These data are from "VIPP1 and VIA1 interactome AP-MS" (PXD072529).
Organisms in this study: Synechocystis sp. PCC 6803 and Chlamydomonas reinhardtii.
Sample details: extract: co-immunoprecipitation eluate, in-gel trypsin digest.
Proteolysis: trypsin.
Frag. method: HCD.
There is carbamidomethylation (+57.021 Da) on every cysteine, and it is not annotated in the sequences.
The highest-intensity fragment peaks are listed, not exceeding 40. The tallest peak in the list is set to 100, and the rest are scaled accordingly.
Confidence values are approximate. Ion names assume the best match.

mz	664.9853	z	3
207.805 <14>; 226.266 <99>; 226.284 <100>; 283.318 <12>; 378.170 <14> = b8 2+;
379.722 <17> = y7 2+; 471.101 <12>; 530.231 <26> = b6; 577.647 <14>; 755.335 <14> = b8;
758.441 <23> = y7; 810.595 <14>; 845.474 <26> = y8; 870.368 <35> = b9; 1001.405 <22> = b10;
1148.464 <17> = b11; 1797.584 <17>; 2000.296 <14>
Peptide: GRGDGSPQDMFSPLTQATK (0.90)
PTMs: none
Elemental formula: C83H133N25O30S
Matched intensity: 40%
Bond coverage: 6 of 18
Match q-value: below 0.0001
Observed mass: 1991.934 Da
Residues whose order the peaks leave open: G1-S6, P7-Q8, P13-K19